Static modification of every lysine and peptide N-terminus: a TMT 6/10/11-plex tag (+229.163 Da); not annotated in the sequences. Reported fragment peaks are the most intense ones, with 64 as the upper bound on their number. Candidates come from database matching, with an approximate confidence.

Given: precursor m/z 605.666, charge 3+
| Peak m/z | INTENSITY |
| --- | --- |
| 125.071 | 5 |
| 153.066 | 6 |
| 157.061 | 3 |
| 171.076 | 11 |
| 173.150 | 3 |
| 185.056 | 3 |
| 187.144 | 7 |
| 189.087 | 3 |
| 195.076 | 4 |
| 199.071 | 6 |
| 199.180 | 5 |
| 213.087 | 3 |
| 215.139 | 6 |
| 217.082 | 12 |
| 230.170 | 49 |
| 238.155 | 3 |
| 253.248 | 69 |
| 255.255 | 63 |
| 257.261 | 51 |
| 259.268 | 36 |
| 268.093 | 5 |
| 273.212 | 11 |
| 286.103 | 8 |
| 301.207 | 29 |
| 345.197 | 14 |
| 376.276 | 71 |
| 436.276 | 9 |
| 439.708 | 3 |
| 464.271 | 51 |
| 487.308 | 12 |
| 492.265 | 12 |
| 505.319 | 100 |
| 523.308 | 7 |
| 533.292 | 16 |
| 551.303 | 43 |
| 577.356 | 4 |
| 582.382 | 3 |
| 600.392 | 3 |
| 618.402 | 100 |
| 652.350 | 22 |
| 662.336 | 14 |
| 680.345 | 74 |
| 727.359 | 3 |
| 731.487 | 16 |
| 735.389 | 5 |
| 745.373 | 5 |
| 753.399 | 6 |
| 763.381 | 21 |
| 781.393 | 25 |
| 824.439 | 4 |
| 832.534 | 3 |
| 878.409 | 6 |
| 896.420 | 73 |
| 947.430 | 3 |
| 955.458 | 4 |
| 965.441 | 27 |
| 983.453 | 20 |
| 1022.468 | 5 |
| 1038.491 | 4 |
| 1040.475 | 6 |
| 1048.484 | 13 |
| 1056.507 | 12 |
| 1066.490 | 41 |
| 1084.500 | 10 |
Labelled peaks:
y1 +K: 376.276
y2 +E: 505.319
y3 +L: 618.402
y4 +I: 731.487
y5 +T: 832.534
b1 +A: 301.207
b2 +Y: 464.271
b3 +S: 551.303
b4 +E: 680.345
b5 +T: 781.393
b6 +D: 896.420
b7 +S: 983.453
b8 +T: 1084.500
y2-H2O: 487.308
y3-H2O: 600.392
b3-H2O: 533.292
b4-H2O: 662.336
b5-H2O: 763.381
b6-H2O: 878.409
b7-H2O: 965.441
b8-H2O: 1066.490
a1: 273.212
a2: 436.276
a3: 523.308
a4: 652.350
a5: 753.399
a7: 955.458
a8: 1056.507
int ST-H2O: 171.076
int TI-CO: 187.144
int ST: 189.087
int SE-H2O: 199.071
int TI: 215.139
int SE: 217.082
intact tag: 230.170
Rank 1: AYSETDSTILEK - secure
Modifications: only the fixed ones
Formula: C74[13C]8H133N15[15N]2O28
Backbone bonds with an ion: 11 of 11
From protein: protein-serine/threonine phosphatase (KIW84_044255, A0A9D4XI04)
Protein positions: 112-123
Organism: Pisum sativum
Neutral mass: 1813.976 Da

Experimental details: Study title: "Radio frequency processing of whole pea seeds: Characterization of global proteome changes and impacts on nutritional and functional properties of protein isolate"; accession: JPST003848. The sample was prepared from Lathyrus oleraceus subsp. oleraceus. Recorded for this sample: material: seed protein isolate. The protease used was trypsin. Instrument of acquisition: Q Exactive.